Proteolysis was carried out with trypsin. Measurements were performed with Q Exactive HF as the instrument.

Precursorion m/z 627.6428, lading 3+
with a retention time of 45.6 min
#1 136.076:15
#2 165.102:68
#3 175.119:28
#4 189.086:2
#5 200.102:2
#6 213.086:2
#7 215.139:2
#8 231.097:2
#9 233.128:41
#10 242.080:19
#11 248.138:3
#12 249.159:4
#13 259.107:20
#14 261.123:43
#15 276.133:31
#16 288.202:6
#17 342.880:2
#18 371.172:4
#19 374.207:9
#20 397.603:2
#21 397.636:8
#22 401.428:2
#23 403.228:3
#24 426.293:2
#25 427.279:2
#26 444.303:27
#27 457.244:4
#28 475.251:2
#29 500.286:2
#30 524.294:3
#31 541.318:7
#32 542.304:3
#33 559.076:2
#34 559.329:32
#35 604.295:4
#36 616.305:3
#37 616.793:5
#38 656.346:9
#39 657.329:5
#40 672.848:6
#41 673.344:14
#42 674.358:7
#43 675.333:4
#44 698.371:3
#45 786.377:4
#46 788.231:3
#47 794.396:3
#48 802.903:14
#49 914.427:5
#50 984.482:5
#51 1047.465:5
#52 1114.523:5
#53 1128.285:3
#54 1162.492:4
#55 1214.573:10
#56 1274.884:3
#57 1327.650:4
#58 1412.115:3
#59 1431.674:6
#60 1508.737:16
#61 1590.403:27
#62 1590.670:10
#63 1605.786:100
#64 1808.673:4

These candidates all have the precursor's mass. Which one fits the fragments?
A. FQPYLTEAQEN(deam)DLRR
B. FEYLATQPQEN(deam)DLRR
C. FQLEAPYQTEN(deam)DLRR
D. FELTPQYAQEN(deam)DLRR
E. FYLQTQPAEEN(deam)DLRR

Candidate A.

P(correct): 0.99
Ions assigned: 175.119 y1 | 444.303 y3 | 559.329 y4 | 674.358 y5 | 616.793 y10++ | 673.344 y11++ | 1508.737 y12 | 1605.786 y13 | 276.133 b2 | 426.293 y3-H2O | 427.279 y3-NH3 | 541.318 y4-H2O | 542.304 y4-NH3 | 656.346 y5-H2O | 657.329 y5-NH3 | 786.377 y6-NH3 | 914.427 y7-NH3 | 984.482 y8-H2O | 1114.523 y9-NH3 | 1214.573 y10-H2O | 1327.650 y11-H2O | 794.396 y13-H2O++ | 259.107 b2-NH3 | 248.138 a2 | 200.102 int. AQ | 213.086 int. TE-H2O | 215.139 int. LT | 231.097 int. TE | 233.128 int. PY-CO | 261.123 int. PY | 374.207 int. PYL | 475.251 int. PYLT | 604.295 int. PYLTE | 675.333 int. PYLTEA | 136.076 imm. Y